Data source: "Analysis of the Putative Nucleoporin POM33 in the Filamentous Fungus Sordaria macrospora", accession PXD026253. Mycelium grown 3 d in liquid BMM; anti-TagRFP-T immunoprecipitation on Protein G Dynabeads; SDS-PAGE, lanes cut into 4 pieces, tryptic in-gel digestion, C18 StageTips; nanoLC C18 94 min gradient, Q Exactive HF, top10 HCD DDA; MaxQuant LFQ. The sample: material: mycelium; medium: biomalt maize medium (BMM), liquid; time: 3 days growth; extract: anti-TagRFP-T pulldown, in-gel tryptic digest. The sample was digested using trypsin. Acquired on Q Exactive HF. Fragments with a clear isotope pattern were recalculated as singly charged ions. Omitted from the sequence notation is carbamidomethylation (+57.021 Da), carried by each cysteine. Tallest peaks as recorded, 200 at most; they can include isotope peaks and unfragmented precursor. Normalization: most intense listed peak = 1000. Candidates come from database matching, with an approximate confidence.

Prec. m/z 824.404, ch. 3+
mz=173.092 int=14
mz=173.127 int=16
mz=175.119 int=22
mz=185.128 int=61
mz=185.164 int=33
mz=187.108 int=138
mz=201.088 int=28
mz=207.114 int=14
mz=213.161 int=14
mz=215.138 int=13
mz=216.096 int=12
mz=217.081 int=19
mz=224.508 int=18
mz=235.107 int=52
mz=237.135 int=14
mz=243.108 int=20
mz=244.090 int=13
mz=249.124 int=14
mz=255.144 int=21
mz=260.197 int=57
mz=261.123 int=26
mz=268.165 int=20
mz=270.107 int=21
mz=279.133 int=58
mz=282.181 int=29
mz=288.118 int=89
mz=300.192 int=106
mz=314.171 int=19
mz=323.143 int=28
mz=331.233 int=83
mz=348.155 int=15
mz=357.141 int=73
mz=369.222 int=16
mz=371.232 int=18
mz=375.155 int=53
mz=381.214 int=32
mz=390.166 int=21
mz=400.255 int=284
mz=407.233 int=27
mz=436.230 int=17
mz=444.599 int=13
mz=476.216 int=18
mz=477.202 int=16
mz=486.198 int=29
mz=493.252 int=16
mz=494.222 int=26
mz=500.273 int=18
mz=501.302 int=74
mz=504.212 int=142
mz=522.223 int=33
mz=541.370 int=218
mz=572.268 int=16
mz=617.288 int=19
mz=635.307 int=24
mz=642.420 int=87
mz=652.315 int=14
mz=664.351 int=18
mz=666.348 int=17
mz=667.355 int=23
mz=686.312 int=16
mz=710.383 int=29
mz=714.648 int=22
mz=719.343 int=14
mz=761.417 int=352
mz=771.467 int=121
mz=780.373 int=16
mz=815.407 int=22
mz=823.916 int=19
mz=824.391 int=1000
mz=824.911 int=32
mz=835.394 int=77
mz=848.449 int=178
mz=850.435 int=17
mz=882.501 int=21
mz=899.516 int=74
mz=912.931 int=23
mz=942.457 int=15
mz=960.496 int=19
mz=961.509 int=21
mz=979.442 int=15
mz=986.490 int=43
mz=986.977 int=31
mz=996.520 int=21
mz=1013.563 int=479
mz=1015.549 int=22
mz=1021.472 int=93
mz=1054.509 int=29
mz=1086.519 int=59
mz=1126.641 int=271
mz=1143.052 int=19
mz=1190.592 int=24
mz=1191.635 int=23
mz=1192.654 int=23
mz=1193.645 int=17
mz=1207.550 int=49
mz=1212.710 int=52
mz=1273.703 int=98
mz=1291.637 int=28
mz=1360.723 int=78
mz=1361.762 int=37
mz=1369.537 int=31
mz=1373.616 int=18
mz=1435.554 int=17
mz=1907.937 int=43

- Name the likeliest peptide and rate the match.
  SVLAEFEEM(ox)KTDNLSPYTPGVK
Probability correct: 99%
Also possible: none close

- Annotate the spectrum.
  b2 187.11, b3-H2O 282.18, b3 300.19, int. LAE 314.17, int. AEF 348.16, b4 371.23, y7²⁺ 381.21, y4 400.26, b5 500.27, y5 501.30, y13²⁺ 710.38, y7 761.42, y8 848.45, y16²⁺ 912.93, y17²⁺ 986.49, y19-CH4SO²⁺ 1054.51, y19²⁺ 1086.52, y20²⁺ 1143.05, y11 1190.59, y12 1291.64, y17-CH4SO 1907.94

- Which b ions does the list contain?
  b2, b3, b4 and b5.

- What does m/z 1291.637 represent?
  At m/z 1291.637: y12, corresponding to the last 12 residues (TDNLSPYTPGVK), charge 1+.

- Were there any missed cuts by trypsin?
  Missed cleavage count: 1; located after K10.

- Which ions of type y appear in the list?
  y4, y5, y7, y8, y11, y12, y13, y16, y17, y19 and y20.